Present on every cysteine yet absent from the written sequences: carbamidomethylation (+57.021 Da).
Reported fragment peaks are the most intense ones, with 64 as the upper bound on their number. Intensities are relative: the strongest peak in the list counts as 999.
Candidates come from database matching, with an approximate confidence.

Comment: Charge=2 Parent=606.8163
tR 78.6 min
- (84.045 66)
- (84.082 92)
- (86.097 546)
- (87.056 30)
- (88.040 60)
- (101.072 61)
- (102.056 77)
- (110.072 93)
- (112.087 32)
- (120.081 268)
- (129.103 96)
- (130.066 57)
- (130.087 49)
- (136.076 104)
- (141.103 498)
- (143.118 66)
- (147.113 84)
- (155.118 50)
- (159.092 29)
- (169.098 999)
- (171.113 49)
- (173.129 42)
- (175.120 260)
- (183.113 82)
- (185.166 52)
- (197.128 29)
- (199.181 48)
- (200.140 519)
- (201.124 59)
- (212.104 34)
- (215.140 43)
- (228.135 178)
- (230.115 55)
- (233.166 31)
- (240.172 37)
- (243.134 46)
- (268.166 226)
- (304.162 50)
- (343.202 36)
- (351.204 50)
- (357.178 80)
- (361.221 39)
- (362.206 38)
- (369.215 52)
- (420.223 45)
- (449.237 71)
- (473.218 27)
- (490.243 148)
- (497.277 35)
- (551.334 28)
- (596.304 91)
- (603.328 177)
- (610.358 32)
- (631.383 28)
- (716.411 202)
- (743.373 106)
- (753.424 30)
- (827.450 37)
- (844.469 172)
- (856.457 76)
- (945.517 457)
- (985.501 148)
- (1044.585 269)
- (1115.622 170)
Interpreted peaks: imm. E-H2O 84.045, imm. K-NH3 84.082, imm. L/I 86.097, a1+ 87.056, imm. E 102.056, imm. F 120.081, y1-H2O+ 129.103, y1-NH3+ 130.087, y1+ 147.113, a2+ 200.140, y2-NH3+ 201.124, b2+ 228.135, b3+ 357.178, y4+ 362.206, y8-NH3++ 420.223, y5+ 449.237, y6+ 596.304, y7+ 743.373, y8+ 856.457, y9+ 985.501
Candidate sequences:
* NIELFFSGSAK (99%)
Chemical formula: C56H85N13O17; Error: -0.5 ppm; Cleavages seen: 7 of 10; Protein's organism: Homo sapiens

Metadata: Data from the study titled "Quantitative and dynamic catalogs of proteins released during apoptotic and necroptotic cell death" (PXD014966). Sample source (organism): Homo sapiens. Urea denaturation and sonication, DTT reduction, iodoacetamide alkylation, LysC/trypsin overnight digestion, C18 StageTip cleanup; label-free LC-MS/MS on Orbitrap instruments. Conditions of this sample: time: 7 h; method: label-free. The digesting enzyme was trypsin. Fragmentation type: HCD.